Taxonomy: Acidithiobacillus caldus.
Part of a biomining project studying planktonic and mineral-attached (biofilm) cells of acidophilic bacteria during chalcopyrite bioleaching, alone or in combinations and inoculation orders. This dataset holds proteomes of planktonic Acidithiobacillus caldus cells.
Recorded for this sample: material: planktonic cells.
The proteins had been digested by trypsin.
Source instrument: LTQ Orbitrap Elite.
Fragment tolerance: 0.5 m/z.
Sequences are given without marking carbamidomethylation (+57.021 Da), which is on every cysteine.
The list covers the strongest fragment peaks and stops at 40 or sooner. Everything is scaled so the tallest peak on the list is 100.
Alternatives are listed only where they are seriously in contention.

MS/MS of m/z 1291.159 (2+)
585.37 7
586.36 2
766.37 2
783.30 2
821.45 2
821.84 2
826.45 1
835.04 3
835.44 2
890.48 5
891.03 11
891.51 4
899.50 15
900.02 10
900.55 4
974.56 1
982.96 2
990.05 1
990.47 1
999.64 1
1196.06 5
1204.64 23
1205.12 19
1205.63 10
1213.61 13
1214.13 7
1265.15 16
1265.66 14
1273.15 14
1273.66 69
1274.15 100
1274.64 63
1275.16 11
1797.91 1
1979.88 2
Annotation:
| m/z | ion |
|---|---|
| 585.37 | y6+ |
| 835.04 | y16++ |
| 899.50 | y17++ |
| 890.48 | y17-H2O++ |
| 766.37 | b8-H2O+ |
| 586.36 | y6+ isotope |
Call: QLPVSGSDEARINRVTGSEPGANAR, tentative, 60%
Observed mass: 2580.303 Da